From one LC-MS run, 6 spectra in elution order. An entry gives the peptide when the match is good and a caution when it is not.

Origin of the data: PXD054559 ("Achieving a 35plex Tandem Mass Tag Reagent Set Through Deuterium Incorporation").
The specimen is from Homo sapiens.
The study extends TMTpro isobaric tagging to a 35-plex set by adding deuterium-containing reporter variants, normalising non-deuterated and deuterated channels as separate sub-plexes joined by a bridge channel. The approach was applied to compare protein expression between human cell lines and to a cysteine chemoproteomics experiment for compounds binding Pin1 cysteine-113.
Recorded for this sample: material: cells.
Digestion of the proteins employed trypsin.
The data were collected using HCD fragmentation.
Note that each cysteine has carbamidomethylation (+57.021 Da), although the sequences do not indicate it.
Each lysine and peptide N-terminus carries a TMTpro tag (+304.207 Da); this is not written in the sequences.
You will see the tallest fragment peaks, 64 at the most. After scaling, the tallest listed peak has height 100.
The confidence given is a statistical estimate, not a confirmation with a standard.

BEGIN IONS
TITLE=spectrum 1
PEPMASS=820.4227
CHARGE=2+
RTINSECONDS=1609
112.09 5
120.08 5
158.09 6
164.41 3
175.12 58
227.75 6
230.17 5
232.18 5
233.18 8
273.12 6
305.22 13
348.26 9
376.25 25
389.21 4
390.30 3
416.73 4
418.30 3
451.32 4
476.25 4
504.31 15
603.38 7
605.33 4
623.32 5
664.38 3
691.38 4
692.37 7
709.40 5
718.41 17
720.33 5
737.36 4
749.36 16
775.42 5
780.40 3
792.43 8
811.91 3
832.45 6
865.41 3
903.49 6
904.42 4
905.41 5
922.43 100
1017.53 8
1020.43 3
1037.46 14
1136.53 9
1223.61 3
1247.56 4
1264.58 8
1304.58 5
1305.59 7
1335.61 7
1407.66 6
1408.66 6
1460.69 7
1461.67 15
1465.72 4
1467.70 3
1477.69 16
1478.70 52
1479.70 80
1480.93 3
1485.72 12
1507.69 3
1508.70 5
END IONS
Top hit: AQVDGGANFSVDR
Reliability: confident
Not ruled out: -
Calculated monoisotopic mass: 1638.8286 Da
Intensity explained: 54%
Backbone bonds with an ion: 11 of 12
Stretches of unproven order: V11-D12
Peak labels:
175.12,y1
389.21,y3
476.25,y4
623.32,y5
737.36,y6
865.41,y8
922.43,y9
1037.46,y10
1136.53,y11
1264.58,y12
376.25,b1
504.31,b2
603.38,b3
718.41,b4
775.42,b5
832.45,b6
903.49,b7
1017.53,b8
1465.72,b12
158.09,y1-NH3
273.12,y2-NH3
720.33,y6-NH3
904.42,y9-H2O
905.41,y9-NH3
1020.43,y10-NH3
1247.56,y12-NH3
348.26,a1
811.91,precursor-NH3++
112.09,R-NH3 immonium
120.08,F immonium
305.22,whole tag

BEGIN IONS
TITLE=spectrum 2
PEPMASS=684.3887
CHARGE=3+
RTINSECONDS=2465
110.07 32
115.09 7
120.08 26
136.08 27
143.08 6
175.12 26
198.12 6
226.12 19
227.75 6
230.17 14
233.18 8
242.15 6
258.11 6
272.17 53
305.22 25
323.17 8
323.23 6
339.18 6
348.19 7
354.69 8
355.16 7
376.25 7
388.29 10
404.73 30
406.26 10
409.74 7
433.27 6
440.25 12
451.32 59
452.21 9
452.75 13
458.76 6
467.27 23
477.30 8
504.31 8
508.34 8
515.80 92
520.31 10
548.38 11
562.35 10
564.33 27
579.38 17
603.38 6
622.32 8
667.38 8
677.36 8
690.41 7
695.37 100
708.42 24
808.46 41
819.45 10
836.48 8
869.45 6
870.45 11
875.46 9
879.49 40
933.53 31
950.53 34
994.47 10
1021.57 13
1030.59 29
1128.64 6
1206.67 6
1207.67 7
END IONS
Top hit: TASMLAAAPPQEQK
Reliability: confident
Not ruled out: -
Calculated monoisotopic mass: 2050.1378 Da
Intensity explained: 63%
Backbone bonds with an ion: 13 of 13
Stretches of unproven order: none
Peak labels:
451.32,y1
579.38,y2
708.42,y3
836.48,y4
933.53,y5
467.27,y5++
1030.59,y6
515.80,y6++
406.26,b1
477.30,b2
564.33,b3
695.37,b4
808.46,b5
879.49,b6
950.53,b7
1021.57,b8
562.35,y2-NH3
690.41,y3-H2O
819.45,y4-NH3
409.74,y4-H2O++
458.76,y5-NH3++
677.36,b4-H2O
667.38,a4
115.09,internal AA-CO
143.08,internal AA
198.12,internal PQ-CO
226.12,internal PQ
258.11,internal QE
323.17,internal PPQ
355.16,internal PQE
452.21,internal PPQE
305.22,whole tag

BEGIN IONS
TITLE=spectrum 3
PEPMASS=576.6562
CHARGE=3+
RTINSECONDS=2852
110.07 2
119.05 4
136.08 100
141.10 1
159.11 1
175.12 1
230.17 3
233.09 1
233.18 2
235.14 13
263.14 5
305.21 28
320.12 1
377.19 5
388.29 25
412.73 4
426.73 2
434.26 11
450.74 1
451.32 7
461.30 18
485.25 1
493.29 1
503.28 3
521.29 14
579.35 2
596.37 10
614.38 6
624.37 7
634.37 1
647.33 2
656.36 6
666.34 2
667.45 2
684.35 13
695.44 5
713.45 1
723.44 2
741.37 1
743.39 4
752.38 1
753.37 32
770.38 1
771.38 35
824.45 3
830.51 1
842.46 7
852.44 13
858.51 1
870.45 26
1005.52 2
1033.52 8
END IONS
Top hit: unassigned

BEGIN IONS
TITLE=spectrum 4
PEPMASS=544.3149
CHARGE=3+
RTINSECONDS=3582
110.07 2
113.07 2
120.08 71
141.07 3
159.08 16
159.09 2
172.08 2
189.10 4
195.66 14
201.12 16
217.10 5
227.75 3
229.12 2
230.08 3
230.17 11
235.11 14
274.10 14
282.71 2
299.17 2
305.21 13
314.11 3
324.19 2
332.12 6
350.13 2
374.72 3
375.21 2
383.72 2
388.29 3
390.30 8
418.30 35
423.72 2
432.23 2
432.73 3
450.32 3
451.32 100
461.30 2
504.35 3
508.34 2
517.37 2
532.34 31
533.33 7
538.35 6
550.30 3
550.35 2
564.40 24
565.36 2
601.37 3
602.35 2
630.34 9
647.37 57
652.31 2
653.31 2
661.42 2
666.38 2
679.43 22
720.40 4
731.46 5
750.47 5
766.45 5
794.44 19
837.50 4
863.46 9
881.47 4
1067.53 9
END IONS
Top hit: INN[+0.9840]FSADIK
Reliability: fairly confident
Not ruled out: IN[+0.9840]NFSADIK (doubtful)
Calculated monoisotopic mass: 1629.9223 Da
Intensity explained: 82%
Backbone bonds with an ion: 8 of 8
Stretches of unproven order: none
Peak labels for the first candidate:
451.32,y1
564.40,y2
282.71,y2++
679.43,y3
750.47,y4
837.50,y5
550.30,y7++
418.30,b1
532.34,b2
647.37,b3
794.44,b4
881.47,b5
1067.53,b7
661.42,y3-H2O
630.34,b3-NH3
863.46,b5-H2O
390.30,a1
504.35,a2
141.07,internal SA-H2O
159.08,internal SA
201.12,internal DI-CO
217.10,internal FS-H2O
229.12,internal DI
230.08,internal NN[+0.9840]
235.11,internal FS
274.10,internal SAD
332.12,internal N[+0.9840]FS-H2O
350.13,internal N[+0.9840]FS
120.08,F immonium
305.21,whole tag

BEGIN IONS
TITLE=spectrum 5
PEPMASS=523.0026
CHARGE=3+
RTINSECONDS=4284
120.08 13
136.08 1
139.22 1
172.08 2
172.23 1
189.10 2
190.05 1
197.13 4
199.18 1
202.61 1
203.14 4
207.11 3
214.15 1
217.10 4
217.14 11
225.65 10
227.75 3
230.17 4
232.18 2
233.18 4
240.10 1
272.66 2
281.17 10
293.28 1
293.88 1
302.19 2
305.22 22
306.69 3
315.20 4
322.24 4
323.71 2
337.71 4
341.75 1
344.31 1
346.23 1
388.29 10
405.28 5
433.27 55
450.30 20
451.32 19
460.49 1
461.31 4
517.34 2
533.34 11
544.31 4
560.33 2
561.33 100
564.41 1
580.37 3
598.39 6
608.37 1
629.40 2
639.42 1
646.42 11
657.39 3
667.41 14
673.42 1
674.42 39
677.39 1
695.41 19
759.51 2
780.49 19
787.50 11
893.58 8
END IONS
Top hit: QQILLS[-18.0106]FK
Reliability: fairly confident
Not ruled out: -
Calculated monoisotopic mass: 1565.9790 Da
Intensity explained: 68%
Backbone bonds with an ion: 7 of 7
Stretches of unproven order: none
Peak labels:
451.32,y1
598.39,y2
667.41,y3
780.49,y4
893.58,y5
433.27,b1
561.33,b2
674.42,b3
787.50,b4
544.31,b2-NH3
657.39,b3-NH3
405.28,a1
533.34,a2
646.42,a3
759.51,a4
189.10,internal S[-18.0106]F-CO
217.10,internal S[-18.0106]F
120.08,F immonium
305.22,whole tag

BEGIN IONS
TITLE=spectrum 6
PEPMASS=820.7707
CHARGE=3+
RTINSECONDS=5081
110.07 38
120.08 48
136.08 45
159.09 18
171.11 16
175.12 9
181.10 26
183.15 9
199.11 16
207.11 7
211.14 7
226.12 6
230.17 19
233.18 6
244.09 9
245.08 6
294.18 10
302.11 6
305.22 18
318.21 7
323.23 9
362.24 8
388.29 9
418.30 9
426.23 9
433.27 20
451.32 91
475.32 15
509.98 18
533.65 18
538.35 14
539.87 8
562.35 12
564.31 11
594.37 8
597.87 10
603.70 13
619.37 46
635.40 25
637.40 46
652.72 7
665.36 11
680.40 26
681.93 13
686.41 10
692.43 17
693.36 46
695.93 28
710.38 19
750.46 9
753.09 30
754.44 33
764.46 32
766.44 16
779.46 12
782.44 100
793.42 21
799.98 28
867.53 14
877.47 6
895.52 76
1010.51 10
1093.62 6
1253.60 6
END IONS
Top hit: GISGYLPTLNEDEEWK isolated at M+1
Reliability: confident
Not ruled out: -
Calculated monoisotopic mass: 2458.2877 Da
Intensity explained: 44%
Backbone bonds with an ion: 12 of 15
Stretches of unproven order: P7-T8, N10-E11, D12-E13
Peak labels:
451.32,y1
637.40,y2
766.44,y3
1010.51,y5
1253.60,y7
362.24,b1
475.32,b2
562.35,b3
619.37,b4
782.44,b5
895.52,b6
1093.62,b8
877.47,y4-H2O
754.44,a5
867.53,a6
426.23,internal PTLN
136.08,Y immonium
159.09,W immonium
305.22,whole tag